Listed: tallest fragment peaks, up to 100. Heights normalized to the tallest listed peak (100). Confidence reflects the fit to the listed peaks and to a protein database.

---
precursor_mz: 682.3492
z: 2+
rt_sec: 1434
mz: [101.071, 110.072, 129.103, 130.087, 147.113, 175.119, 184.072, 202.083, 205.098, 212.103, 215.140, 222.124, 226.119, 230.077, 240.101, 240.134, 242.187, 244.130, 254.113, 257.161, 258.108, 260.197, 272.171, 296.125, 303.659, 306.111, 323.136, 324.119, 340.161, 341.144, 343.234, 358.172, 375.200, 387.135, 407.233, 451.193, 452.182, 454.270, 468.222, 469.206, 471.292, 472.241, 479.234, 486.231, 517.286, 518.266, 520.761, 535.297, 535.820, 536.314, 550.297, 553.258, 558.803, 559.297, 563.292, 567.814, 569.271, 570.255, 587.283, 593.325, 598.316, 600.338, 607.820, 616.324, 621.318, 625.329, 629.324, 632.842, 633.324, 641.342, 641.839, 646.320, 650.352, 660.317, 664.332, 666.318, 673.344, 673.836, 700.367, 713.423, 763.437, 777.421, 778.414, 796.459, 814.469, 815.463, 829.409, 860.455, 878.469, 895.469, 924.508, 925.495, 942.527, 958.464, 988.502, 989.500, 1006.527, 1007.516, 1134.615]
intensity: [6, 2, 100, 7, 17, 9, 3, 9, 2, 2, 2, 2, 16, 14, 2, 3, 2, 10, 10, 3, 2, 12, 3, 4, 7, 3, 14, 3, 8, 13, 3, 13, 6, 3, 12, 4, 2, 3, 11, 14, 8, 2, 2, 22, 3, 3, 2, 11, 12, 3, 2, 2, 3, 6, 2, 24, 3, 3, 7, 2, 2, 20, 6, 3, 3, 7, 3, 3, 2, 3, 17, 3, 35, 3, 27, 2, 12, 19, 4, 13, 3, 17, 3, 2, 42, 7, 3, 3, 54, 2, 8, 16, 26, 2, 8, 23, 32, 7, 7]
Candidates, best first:
- NDKQTIEQM(ox)LK [99%]
Formula: C56H98N16O21S
Precursor error: +1.9 ppm
Bond coverage: 10 of 10
Annotation: y1-H2O = 129.10, y7 = 878.47, y7-CH4SO = 814.47, p-CH4SO^2 = 650.35, y8 = 1006.53, y5 = 664.33, y8-CH4SO = 942.53, y9^2 = 567.81, y8-NH3 = 989.50, b4 = 486.23, y5-CH4SO = 600.34, p-NH3^2 = 673.84, y1 = 147.11, y6 = 777.42, b4-NH3 = 469.21, b2 = 230.08, b3-NH3 = 341.14, b3 = 358.17, y6-CH4SO = 713.42, p-H2O^2 = 673.34, y2 = 260.20, y3 = 407.23, y4 = 535.30, b4-H2O = 468.22, internal-DK = 244.13, a2 = 202.08, y4-CH4SO = 471.29, y8-H2O = 988.50, b3-H2O = 340.16, y9 = 1134.62, b5 = 587.28, y10^2 = 625.33, y1-NH3 = 130.09, y9-NH3^2 = 559.30, Imm-Q = 101.07, b6 = 700.37, y4-NH3 = 518.27, b5-H2O = 569.27, y3-CH4SO = 343.23, y5-H2O = 646.32, y7-H2O = 860.46, b5-NH3 = 570.26, y9-H2O^2 = 558.80, b7 = 829.41, y10-H2O^2 = 616.32, internal-KQ = 257.16, y2-H2O = 242.19, b8^2 = 479.23, internal-EQ = 258.11, y10-CH4SO^2 = 593.33, internal-QTIE = 472.24, internal-TI = 215.14

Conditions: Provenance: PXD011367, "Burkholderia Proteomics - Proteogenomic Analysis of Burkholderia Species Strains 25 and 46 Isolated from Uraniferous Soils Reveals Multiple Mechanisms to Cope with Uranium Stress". The specimen is from Burkholderia sp. H5.7(2011). The sample: strain: SRS-46; genome: SAMN08567954; material: cells; treatment: untreated (no uranium); dose: 0 µM uranium; time: 1 day; medium: 4 M medium with 0.04% yeast extract. Protease used: trypsin. Instrument used: Q Exactive.